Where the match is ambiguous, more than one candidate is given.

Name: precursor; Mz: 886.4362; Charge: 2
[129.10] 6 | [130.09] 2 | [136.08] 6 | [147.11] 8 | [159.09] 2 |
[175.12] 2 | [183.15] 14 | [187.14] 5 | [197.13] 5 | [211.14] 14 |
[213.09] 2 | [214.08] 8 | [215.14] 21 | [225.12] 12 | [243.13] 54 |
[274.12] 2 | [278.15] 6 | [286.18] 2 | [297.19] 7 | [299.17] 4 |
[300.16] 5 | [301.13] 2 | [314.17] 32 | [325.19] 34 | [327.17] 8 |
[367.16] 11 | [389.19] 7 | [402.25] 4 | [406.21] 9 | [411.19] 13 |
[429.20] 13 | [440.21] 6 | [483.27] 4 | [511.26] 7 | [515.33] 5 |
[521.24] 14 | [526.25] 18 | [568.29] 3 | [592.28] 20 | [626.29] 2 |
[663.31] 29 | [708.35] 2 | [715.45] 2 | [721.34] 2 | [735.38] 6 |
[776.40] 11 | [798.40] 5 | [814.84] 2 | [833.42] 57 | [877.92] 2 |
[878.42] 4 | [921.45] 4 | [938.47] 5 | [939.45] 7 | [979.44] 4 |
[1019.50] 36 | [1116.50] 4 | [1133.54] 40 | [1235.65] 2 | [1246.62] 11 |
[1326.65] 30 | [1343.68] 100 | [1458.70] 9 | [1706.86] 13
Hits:
#1 [+27.9949]-TLADPLNWGLAADQMK (0.75)
#2 T[+27.9949]LADPLNWGLAADQMK (0.15)
Matched peaks (best match): 129.10 -> y1-H2O; 130.09 -> y1-NH3; 147.11 -> y1; 159.09 -> Imm-W; 183.15 -> PL-CO internal; 211.14 -> PL internal; 213.09 -> DP internal; 215.14 -> a2; 225.12 -> b2-H2O; 243.13 -> b2; 278.15 -> y2; 286.18 -> a3; 300.16 -> LAD internal; 301.13 -> NW internal; 314.17 -> b3; 325.19 -> PLN internal; 389.19 -> y3-NH3; 406.21 -> y3; 411.19 -> b4-H2O; 429.20 -> b4; 440.21 -> DPLN internal; 511.26 -> PLNW internal; 521.24 -> y4; 526.25 -> b5; 568.29 -> PLNWG internal; 592.28 -> y5; 663.31 -> y6; 721.34 -> y13-NH3²⁺; 776.40 -> y7; 833.42 -> y8; 877.92 -> parent-NH3²⁺; 921.45 -> b8-H2O; 939.45 -> b8; 979.44 -> b9-NH3; 1019.50 -> y9; 1133.54 -> y10; 1246.62 -> y11; 1326.65 -> y12-NH3; 1343.68 -> y12; 1458.70 -> y13

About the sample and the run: Source species: Arabidopsis thaliana. Roots labeled with 150 µM biotin for 1 h; streptavidin bead enrichment of biotinylated proteins, SDS-PAGE in-gel trypsin digest, C18 StageTip cleanup; nanoLC-MS/MS on Q Exactive HF, DDA top10 HCD. Experimental condition: strain: Col-0; material: root; treatment: biotin 150 µM, 1 h; extract: streptavidin pull-down of biotinylated proteins. For digestion, trypsin was used. MS used: Q Exactive HF. The peak lists were processed by MaxQuant, which moves fragments of known charge to their 1+ m/z.